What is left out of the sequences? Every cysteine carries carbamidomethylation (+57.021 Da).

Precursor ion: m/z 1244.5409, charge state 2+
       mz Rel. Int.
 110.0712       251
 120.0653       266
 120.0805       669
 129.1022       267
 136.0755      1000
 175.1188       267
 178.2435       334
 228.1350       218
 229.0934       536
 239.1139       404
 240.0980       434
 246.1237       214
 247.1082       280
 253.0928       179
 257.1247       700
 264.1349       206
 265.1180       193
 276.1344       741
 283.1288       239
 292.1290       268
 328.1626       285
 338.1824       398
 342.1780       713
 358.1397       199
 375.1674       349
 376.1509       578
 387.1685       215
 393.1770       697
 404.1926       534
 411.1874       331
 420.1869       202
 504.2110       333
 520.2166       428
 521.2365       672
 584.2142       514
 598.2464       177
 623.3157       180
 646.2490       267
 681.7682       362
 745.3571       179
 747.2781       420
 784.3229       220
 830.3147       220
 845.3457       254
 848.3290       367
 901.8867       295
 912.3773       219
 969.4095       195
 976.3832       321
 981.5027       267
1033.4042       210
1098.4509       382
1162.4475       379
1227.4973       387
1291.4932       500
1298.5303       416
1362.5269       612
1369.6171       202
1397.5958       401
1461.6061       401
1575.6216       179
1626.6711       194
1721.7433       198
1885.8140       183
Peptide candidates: {"SPM[+15.9949]HDYTQGEEAVNNLFQQYT": "very likely", "SPMH[+15.9949]DYTQGEEAVNNLFQQYT": "long shot", "SP[+15.9949]MHDYTQGEEAVNNLFQQYT": "long shot"}
Same sequence; the site is what is uncertain.
Calculated mass: 2487.0649 Da
Precursor error: +1.0 ppm
Matched intensity: 72%
Backbone bonds with an ion: 14 of 20
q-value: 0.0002
Measured neutral mass: 2487.067 Da
Peptide ends: one end was not made by the enzyme
Residues the ladder does not order: S1-D5, F17-Q18
Peak annotations, assuming the first: Imm-H at 110.0712, y1 at 120.0653, Imm-F at 120.0805, Imm-Y at 136.0755, int(NL) at 228.1350, int(NN) at 229.0934, int(HD) at 253.0928, int(QQ) at 257.1247, int(QY-CO) at 264.1349, y2-H2O at 265.1180, int(FQ) at 276.1344, y2 at 283.1288, int(QY) at 292.1290, int(VNN) at 328.1626, int(NNL) at 342.1780, y3-H2O at 393.1770, int(FQQ) at 404.1926, y3 at 411.1874, int(QQY) at 420.1869, b5-CH4SO at 520.2166, y4-H2O at 521.2365, b5 at 584.2142, b11^2 at 646.2490, b12^2 at 681.7682, b6 at 747.2781, b7-CH4SO at 784.3229, b7-H2O at 830.3147, b15^2 at 845.3457, b7 at 848.3290, b16^2 at 901.8867, b9-CH4SO at 969.4095, b8 at 976.3832, b9 at 1033.4042, b10-CH4SO at 1098.4509, b10 at 1162.4475, b11-CH4SO at 1227.4973, b11 at 1291.4932, b12-CH4SO at 1298.5303, b12 at 1362.5269, b13-CH4SO at 1397.5958, b13 at 1461.6061

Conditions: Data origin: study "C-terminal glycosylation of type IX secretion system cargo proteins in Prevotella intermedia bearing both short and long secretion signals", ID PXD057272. The material is from Prevotella intermedia ATCC 25611 = DSM 20706. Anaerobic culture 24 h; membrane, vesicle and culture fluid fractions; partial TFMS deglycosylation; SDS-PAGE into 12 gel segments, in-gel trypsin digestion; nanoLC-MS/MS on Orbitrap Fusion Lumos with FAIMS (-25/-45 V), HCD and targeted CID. Conditions of this sample: strain: ATCC 25611; medium: brain-heart infusion and tryptic soy broth with hemin, vitamin K and cysteine; time: 24 h growth. The digest was prepared with trypsin. The instrument was Orbitrap Fusion Lumos.